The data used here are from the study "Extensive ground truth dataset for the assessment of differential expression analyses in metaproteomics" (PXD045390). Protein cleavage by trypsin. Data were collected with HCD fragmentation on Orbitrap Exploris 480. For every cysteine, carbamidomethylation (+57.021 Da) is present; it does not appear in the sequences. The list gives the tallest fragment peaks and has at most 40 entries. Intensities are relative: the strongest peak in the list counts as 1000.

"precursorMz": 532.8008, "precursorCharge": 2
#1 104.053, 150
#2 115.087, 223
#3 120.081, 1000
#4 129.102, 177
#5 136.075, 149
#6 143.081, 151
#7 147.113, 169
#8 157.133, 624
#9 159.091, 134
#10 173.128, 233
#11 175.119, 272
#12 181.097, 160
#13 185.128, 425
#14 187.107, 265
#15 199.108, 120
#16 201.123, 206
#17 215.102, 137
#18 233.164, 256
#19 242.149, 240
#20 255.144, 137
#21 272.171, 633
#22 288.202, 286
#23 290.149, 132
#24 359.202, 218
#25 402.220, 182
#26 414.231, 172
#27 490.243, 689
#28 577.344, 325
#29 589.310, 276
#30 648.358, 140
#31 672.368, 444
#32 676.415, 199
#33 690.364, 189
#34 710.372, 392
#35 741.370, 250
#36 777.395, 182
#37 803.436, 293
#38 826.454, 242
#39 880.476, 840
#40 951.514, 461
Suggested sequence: LAGLSLDFTK, 99%
Precursor error: -4.0 ppm
Cleavages seen: 5 of 9
Order taken from the database: S5-T9
Ions assigned: 120.081 (immonium F); 129.102 (y1-H2O); 147.113 (y1); 157.133 (a2); 185.128 (b2); 242.149 (b3); 710.372 (y6); 880.476 (y8); 951.514 (y9)
Probably mixed in: AAFMNGDLSTVMSPR (3+, m/z 532.92): 143.081 (b2); 175.119 (y1); 272.171 (y2); 290.149 (b3); 359.202 (y3); 490.243 (y4); 589.310 (y5); 690.364 (y6); 777.395 (y7)